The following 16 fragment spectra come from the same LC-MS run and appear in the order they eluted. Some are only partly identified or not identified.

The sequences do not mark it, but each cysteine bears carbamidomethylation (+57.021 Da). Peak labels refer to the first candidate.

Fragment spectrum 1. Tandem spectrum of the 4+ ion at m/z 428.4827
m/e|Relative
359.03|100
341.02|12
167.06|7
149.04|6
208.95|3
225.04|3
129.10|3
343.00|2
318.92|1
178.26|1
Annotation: b2^2+ at 129.10
Assignment: KKPLGERPKDEEER (prob. 0.60)

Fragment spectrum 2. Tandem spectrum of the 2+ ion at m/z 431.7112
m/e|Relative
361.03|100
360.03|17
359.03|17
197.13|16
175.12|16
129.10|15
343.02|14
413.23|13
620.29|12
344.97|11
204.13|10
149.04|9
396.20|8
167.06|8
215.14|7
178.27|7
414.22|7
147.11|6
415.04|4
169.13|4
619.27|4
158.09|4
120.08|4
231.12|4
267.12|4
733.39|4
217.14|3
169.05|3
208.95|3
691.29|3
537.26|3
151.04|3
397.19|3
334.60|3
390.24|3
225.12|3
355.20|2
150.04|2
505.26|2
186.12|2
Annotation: y1 at 147.11; y2 at 204.13; y4 at 390.24; y5 at 505.26; y6 at 620.29; y1-18 at 129.10; y2-18 at 186.12; b2-18 at 225.12; a2 at 215.14
Assignment: EIDDSVGK (prob. 0.90)
Bond coverage: 5 of 7
Source protein: N-acetylgalactosamine-6-sulfatase (Galns, Q571E4)
Protein's organism: Mus musculus

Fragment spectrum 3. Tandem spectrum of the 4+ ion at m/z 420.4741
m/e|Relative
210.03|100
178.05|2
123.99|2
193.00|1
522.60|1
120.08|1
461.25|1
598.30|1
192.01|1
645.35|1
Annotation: y4 at 461.25; y5 at 598.30; y11^2+ at 645.35; y13^3+ at 522.60; imm. F at 120.08
Assignment: LFEVARDHLHQTGR (prob. 0.90)
Bond coverage: 4 of 13
Source protein: Nicotinamide/nicotinic acid mononucleotide adenylyltransferase 3 (Nmnat3, Q99JR6)
Protein's organism: Mus musculus

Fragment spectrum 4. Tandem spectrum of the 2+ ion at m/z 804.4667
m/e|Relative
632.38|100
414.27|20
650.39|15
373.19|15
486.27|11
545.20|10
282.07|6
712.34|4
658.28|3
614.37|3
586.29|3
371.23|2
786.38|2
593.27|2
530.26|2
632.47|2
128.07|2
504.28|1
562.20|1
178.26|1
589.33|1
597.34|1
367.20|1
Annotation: no assignments
Assignment: unknown

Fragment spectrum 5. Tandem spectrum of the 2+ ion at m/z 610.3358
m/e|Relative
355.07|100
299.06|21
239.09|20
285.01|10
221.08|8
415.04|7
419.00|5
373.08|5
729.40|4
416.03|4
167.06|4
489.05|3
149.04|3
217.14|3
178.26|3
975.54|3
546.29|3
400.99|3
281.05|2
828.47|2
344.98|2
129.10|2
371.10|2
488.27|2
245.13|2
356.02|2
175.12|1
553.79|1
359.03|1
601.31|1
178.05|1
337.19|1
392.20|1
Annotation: y7 at 729.40; y8 at 828.47; y9 at 975.54; y9^2+ at 488.27; y10^2+ at 553.79; b2 at 245.13; b3 at 392.20; y1-18 at 129.10; a2 at 217.14
Assignment: IMFVGGPNTRK (prob. 0.90)
Bond coverage: 4 of 10
Source protein: 3-hydroxyanthranilate 3,4-dioxygenase (Haao, Q78JT3)
Protein's organism: Mus musculus

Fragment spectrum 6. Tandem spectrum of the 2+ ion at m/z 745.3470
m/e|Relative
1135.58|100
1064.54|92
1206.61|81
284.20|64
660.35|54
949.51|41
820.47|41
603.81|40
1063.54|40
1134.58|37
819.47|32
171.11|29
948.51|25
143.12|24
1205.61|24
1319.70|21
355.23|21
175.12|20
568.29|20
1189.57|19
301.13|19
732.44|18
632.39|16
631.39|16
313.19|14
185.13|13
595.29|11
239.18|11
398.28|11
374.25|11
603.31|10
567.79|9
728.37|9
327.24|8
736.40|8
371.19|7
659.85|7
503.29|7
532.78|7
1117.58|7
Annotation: y10 at 1189.57; y10^2+ at 595.29; b2 at 301.13
Assignment: YHHQEGMEAFLK (prob. 0.60)

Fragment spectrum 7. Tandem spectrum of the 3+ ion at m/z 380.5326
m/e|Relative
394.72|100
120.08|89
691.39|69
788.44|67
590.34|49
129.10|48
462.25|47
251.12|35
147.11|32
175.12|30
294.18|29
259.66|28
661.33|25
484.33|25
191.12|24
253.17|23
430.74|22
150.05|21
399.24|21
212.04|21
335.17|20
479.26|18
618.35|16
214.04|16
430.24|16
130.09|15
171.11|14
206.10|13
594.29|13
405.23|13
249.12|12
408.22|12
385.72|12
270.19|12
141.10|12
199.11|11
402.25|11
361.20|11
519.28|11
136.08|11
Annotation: y1 at 147.11; y2 at 294.18; y3 at 408.22; y4 at 479.26; y5 at 594.29; b2 at 270.19; b3 at 399.24; b5 at 661.33; y1-18 at 129.10; y1-17 at 130.09; b2-17 at 253.17; b3-18^2+ at 191.12; imm. F at 120.08
Assignment: IREFDANFK (prob. 0.99)
Bond coverage: 7 of 8
Source protein: Large ribosomal subunit protein mL45 (Mrpl45, Q9D0Q7)
Protein's organism: Mus musculus
Probable co-eluting peptide: MFAPTKTWR (3+), giving y1 at 175.12; y2 at 361.20; y3 at 462.25; y4 at 590.34; y5 at 691.39; y6 at 788.44

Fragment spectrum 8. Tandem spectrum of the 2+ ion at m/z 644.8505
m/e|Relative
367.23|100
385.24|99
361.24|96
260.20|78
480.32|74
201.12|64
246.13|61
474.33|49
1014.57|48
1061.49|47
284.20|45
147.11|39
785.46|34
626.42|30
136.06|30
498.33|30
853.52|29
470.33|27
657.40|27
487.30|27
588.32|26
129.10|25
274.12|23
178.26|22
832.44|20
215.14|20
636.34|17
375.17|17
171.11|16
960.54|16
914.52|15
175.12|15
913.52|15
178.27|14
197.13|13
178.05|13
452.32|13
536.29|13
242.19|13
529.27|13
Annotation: no assignments
Assignment: no peptide assigned

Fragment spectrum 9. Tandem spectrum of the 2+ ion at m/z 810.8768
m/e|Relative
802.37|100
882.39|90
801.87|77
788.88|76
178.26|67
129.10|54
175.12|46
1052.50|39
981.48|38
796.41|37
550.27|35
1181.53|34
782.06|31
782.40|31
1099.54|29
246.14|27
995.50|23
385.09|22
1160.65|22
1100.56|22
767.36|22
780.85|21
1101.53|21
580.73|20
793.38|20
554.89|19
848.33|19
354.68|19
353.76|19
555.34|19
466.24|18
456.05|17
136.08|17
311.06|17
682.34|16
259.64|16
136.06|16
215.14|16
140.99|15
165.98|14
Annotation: y1 at 175.12; y3 at 466.24; y7 at 882.39; y8 at 981.48; y9 at 1052.50; y10 at 1181.53; b8-17 at 793.38; p-18^2+ at 801.87; p-17^2+ at 802.37; imm. Y at 136.08
Assignment: [-17.0265]-QAKEEAVAETDQYR (prob. 0.90)
Bond coverage: 6 of 13
Source protein: V-type proton ATPase subunit G 3 (Atp6v1g3, Q8BMC1)
Protein's organism: Mus musculus

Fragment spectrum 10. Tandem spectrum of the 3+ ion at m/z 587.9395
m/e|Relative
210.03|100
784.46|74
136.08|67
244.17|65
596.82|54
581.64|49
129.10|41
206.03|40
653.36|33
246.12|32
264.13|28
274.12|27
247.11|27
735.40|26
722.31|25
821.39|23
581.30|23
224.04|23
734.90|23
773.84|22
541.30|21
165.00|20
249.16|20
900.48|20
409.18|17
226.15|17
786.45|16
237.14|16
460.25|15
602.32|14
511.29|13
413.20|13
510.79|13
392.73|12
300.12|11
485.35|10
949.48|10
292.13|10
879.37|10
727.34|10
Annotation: y6 at 879.37; y12^2+ at 773.84; y1-18 at 129.10
Assignment: SKFSASQFWDDCRK (prob. 0.60)

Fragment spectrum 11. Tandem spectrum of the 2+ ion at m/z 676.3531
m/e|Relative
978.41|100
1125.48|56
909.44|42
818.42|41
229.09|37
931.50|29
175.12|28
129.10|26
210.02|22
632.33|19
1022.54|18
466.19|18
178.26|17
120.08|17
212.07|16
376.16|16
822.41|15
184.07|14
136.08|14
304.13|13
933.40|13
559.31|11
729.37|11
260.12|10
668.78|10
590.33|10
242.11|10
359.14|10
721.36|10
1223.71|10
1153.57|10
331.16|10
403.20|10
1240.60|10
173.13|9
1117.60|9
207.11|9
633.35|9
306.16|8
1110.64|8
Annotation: y1 at 175.12; y6 at 818.42; y7 at 931.50; y9 at 1117.60; y9^2+ at 559.31; b3-18 at 304.13; b4-18 at 403.20; a2 at 207.11; imm. F at 120.08
Assignment: FSSVLWEEKAR (prob. 0.99)
Bond coverage: 4 of 10
Source protein: Dehydrogenase/reductase SDR family member 4 (Dhrs4, Q99LB2)
Protein's organism: Mus musculus
Probable co-eluting peptide: TSAALSTMGSAISR (2+), giving b3 at 260.12; b4 at 331.16; y6 at 590.33; b7 at 632.33; y7 at 721.36; y8 at 822.41; y9 at 909.44; y10 at 1022.54

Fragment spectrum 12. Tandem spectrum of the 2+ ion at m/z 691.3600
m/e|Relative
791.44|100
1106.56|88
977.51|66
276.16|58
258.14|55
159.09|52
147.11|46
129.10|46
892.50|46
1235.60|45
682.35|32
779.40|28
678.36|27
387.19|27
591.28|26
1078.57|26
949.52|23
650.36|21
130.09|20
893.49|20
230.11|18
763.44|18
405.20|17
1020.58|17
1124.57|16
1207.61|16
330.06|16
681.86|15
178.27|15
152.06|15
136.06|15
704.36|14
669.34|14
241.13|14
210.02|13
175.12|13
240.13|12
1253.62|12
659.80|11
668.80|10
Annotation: y1 at 147.11; y2 at 276.16; y3 at 405.20; y4 at 591.28; y5 at 704.36; y9 at 1124.57; b6 at 678.36; b7 at 791.44; b8 at 977.51; b9 at 1106.56; b10 at 1235.60; y1-18 at 129.10; y1-17 at 130.09; y2-18 at 258.14; y3-18 at 387.19; b2-17 at 241.13; a6 at 650.36; a7 at 763.44; a8 at 949.52; a9 at 1078.57; a10 at 1207.61; p-18^2+ at 682.35; imm. W at 159.09
Assignment: TRFSSVLWEEK (prob. 0.99)
Bond coverage: 6 of 10
Source protein: Dehydrogenase/reductase SDR family member 4 (Dhrs4, Q99LB2)
Protein's organism: Mus musculus

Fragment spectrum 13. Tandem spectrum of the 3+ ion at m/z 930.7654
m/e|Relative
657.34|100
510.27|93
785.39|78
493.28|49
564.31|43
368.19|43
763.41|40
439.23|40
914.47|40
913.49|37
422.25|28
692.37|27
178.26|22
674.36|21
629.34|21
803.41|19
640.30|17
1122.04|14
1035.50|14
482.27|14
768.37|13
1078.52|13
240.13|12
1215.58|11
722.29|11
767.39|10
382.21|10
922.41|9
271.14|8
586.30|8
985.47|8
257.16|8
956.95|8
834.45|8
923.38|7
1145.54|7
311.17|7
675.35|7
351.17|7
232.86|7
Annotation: y6 at 722.29; y8 at 922.41; y9 at 1035.50; y18^2+ at 985.47; y20^2+ at 1078.52; y21^2+ at 1122.04
Assignment: GSGCWSSVGNIHAGKQELSIGTNCDR (prob. 0.60)

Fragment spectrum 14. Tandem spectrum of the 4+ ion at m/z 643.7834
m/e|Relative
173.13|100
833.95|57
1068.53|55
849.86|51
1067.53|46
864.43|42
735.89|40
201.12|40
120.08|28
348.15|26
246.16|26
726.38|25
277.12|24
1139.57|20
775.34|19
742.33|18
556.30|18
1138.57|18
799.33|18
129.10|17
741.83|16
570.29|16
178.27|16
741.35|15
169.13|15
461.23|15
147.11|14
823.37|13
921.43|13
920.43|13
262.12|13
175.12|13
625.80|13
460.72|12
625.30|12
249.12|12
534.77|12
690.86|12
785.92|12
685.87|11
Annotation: y1 at 175.12; y6 at 741.35; y12^2+ at 741.83; y13^2+ at 799.33; y14^2+ at 849.86; b7 at 775.34; y12^2+ isotope at 742.33
Assignment: CNKDLSGVTDCMEHALTACHPR (prob. 0.90)
Bond coverage: 6 of 21
Source protein: Retinol dehydrogenase 16 (Rdh16, O54909)
Protein's organism: Mus musculus

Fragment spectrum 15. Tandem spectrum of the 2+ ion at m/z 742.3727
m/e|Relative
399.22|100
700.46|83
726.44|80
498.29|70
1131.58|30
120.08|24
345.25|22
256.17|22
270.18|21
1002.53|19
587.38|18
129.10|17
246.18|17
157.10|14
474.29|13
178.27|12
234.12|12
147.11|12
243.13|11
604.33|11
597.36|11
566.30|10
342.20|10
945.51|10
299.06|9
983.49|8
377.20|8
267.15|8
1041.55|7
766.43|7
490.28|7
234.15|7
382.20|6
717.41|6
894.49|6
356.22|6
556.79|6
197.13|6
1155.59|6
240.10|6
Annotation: y1 at 147.11; y2 at 234.15; y5 at 604.33; y6 at 717.41; y8 at 945.51; y9 at 1002.53; y1-18 at 129.10; y10-18^2+ at 556.79; a2 at 197.13
Assignment: [-17.0265]-QLEQGPMIEQLSK (prob. 0.90)
Bond coverage: 6 of 12
Source protein: Large ribosomal subunit protein mL42 (Mrpl42, Q9CPV3)
Protein's organism: Mus musculus

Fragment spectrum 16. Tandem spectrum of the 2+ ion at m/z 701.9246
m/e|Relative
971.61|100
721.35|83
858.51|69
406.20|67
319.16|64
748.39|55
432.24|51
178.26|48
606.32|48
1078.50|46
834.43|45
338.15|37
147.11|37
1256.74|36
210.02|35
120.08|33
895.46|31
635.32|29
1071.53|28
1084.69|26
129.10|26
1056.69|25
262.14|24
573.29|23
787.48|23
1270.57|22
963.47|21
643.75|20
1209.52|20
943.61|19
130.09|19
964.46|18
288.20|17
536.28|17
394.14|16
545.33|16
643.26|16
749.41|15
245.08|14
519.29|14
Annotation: y1 at 147.11; y2 at 262.14; y3 at 319.16; y4 at 432.24; y5 at 545.33; b7 at 787.48; b8 at 858.51; b9 at 971.61; b10 at 1084.69; b12 at 1256.74; y1-18 at 129.10; y1-17 at 130.09; a9 at 943.61; a10 at 1056.69
Assignment: LRYGLLAAILGDK (prob. 0.99)
Bond coverage: 6 of 12
Source protein: NADH dehydrogenase [ubiquinone] 1 alpha subcomplex subunit 10, mitochondrial (Ndufa10, Q99LC3)
Protein's organism: Mus musculus
Probable co-eluting peptide: EHAPSIIFMDEIDSIGSSR (3+), giving b3 at 338.15; y4 at 406.20; y5 at 519.29; y6 at 606.32; b6 at 635.32; y7 at 721.35; y8 at 834.43; y9 at 963.47; y10 at 1078.50; b11 at 1270.57

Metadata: The sample was sourced from Mus musculus. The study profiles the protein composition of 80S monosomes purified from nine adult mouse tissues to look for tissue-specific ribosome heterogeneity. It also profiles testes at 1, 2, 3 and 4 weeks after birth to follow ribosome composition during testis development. Proteins were proteolysed with trypsin. MS/MS on Orbitrap Fusion Lumos, fragmentation by HCD.